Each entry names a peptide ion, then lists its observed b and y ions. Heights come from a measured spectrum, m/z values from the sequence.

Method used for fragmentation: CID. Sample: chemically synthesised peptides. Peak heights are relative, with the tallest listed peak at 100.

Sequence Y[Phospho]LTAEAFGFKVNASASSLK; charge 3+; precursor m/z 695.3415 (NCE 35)
260.197	1	y2
357.121	12	b2
438.743	2	y9 2+
458.169	11	b3
502.790	19	y10 2+
505.298	2	y5
529.206	4	b4
576.325	6	y11 2+
592.330	7	y6
604.835	17	y12 2+
654.307	6	b11 2+
658.248	11	b5
663.367	100	y7
678.370	25	y13 2+
711.329	4	b12 2+
713.888	31	y14 2+
729.286	4	b6
746.847	2	b13 2+
777.410	8	y8
778.409	32	y15 2+
790.363	2	b14 2+
813.928	25	y16 2+
825.882	2	b15 2+
864.452	44	y17 2+
869.398	2	b16 2+
876.354	15	b7
912.914	2	b17 2+
920.994	3	y18 2+
933.375	3	b8
969.456	2	b18 2+
1080.444	5	b9
1208.539	2	b10

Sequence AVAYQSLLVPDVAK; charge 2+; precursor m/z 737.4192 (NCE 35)
242.150	2	b3
317.218	4	y3
405.213	3	b4
432.245	1	y4
529.298	100	y5
533.272	4	b5
535.316	1	y10 2+
616.848	3	y11 2+
620.304	3	b6
628.366	43	y6
652.366	3	y12 2+
741.451	9	y7
846.472	27	b8
854.535	9	y8
941.567	23	y9
945.540	51	b9
1069.625	10	y10
1232.688	3	y11
1256.688	3	b12
1303.726	3	y12
1327.726	2	b13

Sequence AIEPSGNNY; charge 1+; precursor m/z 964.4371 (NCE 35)
467.188	2	y4
555.277	1	b6
651.273	100	y6
669.320	5	b7
780.316	19	y7
783.363	8	b8

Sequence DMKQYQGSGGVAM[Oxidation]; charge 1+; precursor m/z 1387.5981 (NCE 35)
450.202	2	y5
503.228	5	b4
537.234	1	y6
594.255	6	y7
666.292	8	b5
722.314	12	y8
794.350	23	b6
851.372	9	b7
885.377	22	y9
938.404	13	b8
995.425	15	b9
1013.436	9	y10
1052.447	11	b10
1141.531	28	y11
1151.515	81	b11
1222.552	100	b12
1272.571	84	y12

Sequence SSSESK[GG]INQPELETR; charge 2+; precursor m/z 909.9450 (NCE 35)
276.167	5	y2
405.209	7	y3
518.293	8	y4
647.336	3	y5
671.360	3	y10 2+
714.876	9	y11 2+
720.316	9	b6
744.389	100	y6
779.397	4	y12 2+
822.913	7	y13 2+
833.400	24	b7
866.429	3	y14 2+
872.447	18	y7
947.443	8	b8
986.490	55	y8
1075.501	36	b9
1099.574	29	y9
1172.554	1	b10
1301.597	4	b11
1341.712	4	y10
1414.681	5	b12
1428.744	3	y11
1543.724	6	b13
1644.771	3	b14

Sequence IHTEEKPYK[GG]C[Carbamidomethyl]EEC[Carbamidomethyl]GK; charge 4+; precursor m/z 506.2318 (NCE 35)
204.134	3	y2
241.124	1	b4 2+
251.150	42	b2
352.198	10	b3
364.165	20	y3
369.693	6	b6 2+
391.644	8	y6 2+
396.499	2	y8 3+
414.216	11	b9 3+
418.219	3	b7 2+
428.850	32	y9 3+
467.559	11	b10 3+
471.548	6	y10 3+
481.241	19	b4
493.208	42	y4
499.751	16	b8 2+
512.713	2	y7 2+
514.562	9	y11 3+
553.587	12	b12 3+
557.576	2	y12 3+
591.259	63	y13 3+
594.245	8	y8 2+
606.931	5	b13 3+
610.283	16	b5
620.820	6	b9 2+
622.250	21	y5
625.938	11	b14 3+
636.945	49	y14 3+
642.771	100	y9 2+
706.818	7	y10 2+
738.378	5	b6
765.356	2	b11 2+
771.340	20	y11 2+
782.281	12	y6
829.878	5	b12 2+
835.861	3	y12 2+
886.385	2	y13 2+

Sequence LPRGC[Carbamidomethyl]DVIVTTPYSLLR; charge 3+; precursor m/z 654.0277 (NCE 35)
374.721	16	y6 2+
399.700	6	b7 2+
425.245	6	y7 2+
456.242	12	b8 2+
475.769	4	y8 2+
488.319	4	y4
505.776	35	b9 2+
525.303	6	y9 2+
556.300	21	b10 2+
581.845	3	y10 2+
584.297	4	b5
606.824	30	b11 2+
631.379	3	y11 2+
699.324	3	b6
736.882	1	b13 2+
748.435	100	y6
780.398	3	b14 2+
798.393	14	b7
836.940	3	b15 2+
849.483	26	y7
875.469	29	y15 2+
893.482	4	b16 2+
911.477	14	b8
950.531	34	y8
1010.545	6	b9
1049.599	12	y9
1111.593	3	b10
1212.641	3	b11